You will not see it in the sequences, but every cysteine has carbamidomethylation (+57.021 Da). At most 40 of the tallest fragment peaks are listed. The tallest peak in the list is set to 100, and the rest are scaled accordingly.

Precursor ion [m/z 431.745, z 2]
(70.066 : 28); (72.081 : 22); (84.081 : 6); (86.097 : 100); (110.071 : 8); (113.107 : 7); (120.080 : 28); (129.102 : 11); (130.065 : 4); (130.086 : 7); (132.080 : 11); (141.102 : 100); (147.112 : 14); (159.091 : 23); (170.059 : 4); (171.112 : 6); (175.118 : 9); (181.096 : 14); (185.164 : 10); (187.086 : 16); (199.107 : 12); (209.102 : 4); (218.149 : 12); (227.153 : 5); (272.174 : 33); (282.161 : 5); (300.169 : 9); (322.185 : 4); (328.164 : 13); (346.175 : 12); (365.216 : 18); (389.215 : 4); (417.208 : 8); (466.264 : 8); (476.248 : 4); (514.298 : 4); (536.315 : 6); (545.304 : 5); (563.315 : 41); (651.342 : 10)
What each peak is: 147.11 -> y1 | 218.15 -> y2 | 365.22 -> y3 | 466.26 -> y4 | 563.32 -> y5 | 282.16 -> y5^2 | 300.17 -> b2 | 129.10 -> y1-18 | 130.09 -> y1-17 | 545.30 -> y5-18 | 272.17 -> a2 | 171.11 -> int. PT-28 | 181.10 -> int. PT-18 | 199.11 -> int. PT | 328.16 -> int. PTF-18 | 346.18 -> int. PTF | 417.21 -> int. PTFA | 70.07 -> imm. P | 84.08 -> imm. K-17 | 86.10 -> imm. L/I | 120.08 -> imm. F | 159.09 -> imm. W
Proposed sequence: IWPTFAK (confidence 0.98)
Modified residues: none
Formula: C44H63N9O9
Calculated monoisotopic mass: 861.4749 Da
From protein: Uncharacterized protein (PTTT1_LOCUS13864, A0A8J9X341)
Organism: Phaeodactylum tricornutum
Order not fixed by the main ion series: I1-W2

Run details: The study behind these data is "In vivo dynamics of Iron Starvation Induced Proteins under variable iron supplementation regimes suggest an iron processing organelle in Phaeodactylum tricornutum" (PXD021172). The specimen is from Phaeodactylum tricornutum. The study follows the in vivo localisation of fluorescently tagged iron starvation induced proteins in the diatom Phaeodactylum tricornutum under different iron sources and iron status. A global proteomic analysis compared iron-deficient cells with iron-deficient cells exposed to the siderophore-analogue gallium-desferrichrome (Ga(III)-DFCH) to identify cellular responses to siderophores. Digest: trypsin. The data come from Q Exactive Plus.